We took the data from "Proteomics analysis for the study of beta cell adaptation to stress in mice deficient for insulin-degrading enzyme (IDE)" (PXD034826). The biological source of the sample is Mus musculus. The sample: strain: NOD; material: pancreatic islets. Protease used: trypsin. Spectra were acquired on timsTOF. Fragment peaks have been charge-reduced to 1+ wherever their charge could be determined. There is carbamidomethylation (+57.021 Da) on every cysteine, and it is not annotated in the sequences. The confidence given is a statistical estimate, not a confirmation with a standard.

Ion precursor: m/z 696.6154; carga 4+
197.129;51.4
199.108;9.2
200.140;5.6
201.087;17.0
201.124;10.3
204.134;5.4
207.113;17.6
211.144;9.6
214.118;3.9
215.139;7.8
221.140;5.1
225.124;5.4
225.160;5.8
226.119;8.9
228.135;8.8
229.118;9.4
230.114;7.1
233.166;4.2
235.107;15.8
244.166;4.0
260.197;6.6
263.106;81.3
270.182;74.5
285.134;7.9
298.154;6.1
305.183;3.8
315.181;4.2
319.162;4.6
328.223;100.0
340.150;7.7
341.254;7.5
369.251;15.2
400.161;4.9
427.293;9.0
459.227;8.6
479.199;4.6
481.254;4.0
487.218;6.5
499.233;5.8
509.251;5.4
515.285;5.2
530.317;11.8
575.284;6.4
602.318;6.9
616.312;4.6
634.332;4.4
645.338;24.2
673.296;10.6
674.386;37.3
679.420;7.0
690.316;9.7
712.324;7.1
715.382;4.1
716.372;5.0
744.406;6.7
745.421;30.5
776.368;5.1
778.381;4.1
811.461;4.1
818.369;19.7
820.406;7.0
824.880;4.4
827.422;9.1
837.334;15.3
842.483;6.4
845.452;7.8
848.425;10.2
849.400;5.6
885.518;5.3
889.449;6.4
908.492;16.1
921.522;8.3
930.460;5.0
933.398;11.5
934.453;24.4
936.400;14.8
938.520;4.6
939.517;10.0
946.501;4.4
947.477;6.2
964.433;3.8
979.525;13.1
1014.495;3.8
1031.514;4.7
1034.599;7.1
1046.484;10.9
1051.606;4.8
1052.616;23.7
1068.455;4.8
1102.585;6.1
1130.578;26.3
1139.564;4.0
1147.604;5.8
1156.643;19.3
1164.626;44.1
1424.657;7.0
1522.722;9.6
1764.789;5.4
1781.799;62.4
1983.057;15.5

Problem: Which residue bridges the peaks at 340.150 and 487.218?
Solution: The gap amounts to 147.068; the matching residue is phenylalanine (F) at residue mass 147.068.

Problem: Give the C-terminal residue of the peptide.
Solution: That is lysine (K).

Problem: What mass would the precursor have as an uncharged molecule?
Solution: Applying (m/z − 1.00728) × 4 yields 2782.432 Da.

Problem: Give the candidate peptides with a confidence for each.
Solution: [Gln->pyro-Glu]-QIDFWKPDSATQVKPLTTVDFHVK
Match probability: 99%

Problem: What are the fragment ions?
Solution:
197.129 → a2
207.113 → b2-H2O
225.124 → b2
340.150 → b3
459.227 → a4
487.218 → b4
530.317 → y4
645.338 → y5
673.296 → b5
744.406 → y6
842.483 → y15++
845.452 → y7
946.501 → y8
1156.643 → y10
1983.057 → y18

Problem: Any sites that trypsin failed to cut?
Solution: Missed sites: 0.